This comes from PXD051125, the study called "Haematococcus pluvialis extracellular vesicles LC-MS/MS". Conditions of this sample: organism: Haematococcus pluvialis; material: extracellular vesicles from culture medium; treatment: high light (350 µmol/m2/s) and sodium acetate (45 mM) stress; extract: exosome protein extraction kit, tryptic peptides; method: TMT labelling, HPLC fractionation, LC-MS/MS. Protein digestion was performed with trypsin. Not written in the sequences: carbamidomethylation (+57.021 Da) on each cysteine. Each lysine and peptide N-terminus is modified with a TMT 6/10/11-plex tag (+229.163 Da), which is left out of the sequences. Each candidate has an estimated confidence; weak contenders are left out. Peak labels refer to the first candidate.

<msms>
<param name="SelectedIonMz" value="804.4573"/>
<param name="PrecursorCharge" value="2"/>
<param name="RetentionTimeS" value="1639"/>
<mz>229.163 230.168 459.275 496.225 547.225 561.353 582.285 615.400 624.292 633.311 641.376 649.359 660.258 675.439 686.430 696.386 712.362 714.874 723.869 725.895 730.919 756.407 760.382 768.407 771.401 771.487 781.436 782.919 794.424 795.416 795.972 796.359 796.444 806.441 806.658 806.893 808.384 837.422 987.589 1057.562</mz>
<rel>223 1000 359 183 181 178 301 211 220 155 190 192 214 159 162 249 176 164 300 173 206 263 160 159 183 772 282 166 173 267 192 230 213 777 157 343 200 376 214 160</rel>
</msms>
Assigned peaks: y3 (561.353), y5 (771.487), b3 (459.275), b6 (837.422), cleaved tag (230.168)
Best match: AASYSQPLANK
Est. probability: 90%
Not ruled out: none found
PTMs: only the fixed ones | Monoisotopic mass: 1606.9085 Da | Share of listed intensity explained: 26% | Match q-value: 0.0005 | Protein match: Bms1-type G domain-containing protein (HaLaN_20731, A0A699ZLQ1) | Measured neutral mass: 1606.900 Da | Order taken from the database: A1-S3, Y4-Q6, P7-L8, A9-K11